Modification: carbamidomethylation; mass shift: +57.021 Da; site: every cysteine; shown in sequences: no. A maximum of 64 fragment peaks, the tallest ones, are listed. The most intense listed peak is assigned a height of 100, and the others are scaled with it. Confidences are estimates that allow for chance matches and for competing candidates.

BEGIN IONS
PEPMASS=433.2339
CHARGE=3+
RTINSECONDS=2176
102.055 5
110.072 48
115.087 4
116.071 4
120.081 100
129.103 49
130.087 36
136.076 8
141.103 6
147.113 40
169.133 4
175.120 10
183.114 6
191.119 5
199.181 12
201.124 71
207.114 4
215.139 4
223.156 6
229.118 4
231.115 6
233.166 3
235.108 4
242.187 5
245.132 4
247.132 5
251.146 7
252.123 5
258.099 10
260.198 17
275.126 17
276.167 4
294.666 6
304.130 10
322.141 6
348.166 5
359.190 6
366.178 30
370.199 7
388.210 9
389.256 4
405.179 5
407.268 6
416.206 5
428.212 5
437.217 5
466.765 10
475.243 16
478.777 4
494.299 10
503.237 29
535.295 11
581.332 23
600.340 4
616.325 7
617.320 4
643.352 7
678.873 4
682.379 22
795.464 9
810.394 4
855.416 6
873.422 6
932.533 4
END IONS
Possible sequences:
#1 DLHHITSSFLK (prob. 0.99)
Modifications: none
Molecular formula: C59H92N16O17
Monoisotopic mass: 1296.6826 Da
Mass error: -2.1 ppm
Explained intensity: 79%
Cleavages seen: 9 of 10
Precursor neutral mass: 1296.680 Da
Order not fixed by the main ion series: D1-L2
Interpreted peaks: 120.081 = imm(F) | 201.124 = a2 | 129.103 = y1-H2O | 110.072 = imm(H) | 147.113 = y1 | 130.087 = y1-NH3 | 366.178 = b3 | 503.237 = b4 | 581.332 = y5 | 682.379 = y6 | 275.126 = internal HH | 260.198 = y2 | 475.243 = a4 | 535.295 = y9++ | 304.130 = internal SSF-H2O | 494.299 = y4 | 466.765 = y8++ | 795.464 = y7 | 388.210 = internal LHH | 616.325 = b5 | 407.268 = y3 | 322.141 = internal SSF | 873.422 = b8-H2O | 359.190 = b6++ | 348.166 = b3-H2O | 247.132 = internal HH-CO | 242.187 = y2-H2O | 437.217 = b8-H2O++ | 252.123 = b4++ | 235.108 = internal SF | 229.118 = b2 | 207.114 = internal SF-CO | 389.256 = y3-H2O | 215.139 = internal IT

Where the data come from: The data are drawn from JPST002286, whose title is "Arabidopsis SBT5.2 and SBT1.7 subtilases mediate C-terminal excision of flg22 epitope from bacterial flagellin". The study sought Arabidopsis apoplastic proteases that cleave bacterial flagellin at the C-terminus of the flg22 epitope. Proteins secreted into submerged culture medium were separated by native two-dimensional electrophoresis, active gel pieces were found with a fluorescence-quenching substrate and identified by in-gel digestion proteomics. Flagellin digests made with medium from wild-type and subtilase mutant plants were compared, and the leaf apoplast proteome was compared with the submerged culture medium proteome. Conditions of this sample: organism: Arabidopsis thaliana; strain: Columbia; material: submerged culture medium; genotype: wild type; medium: B5 liquid medium with 1% sucrose; extract: Lys-C/trypsin digest. Protease for the digest: trypsin. Acquired on Q Exactive with HCD.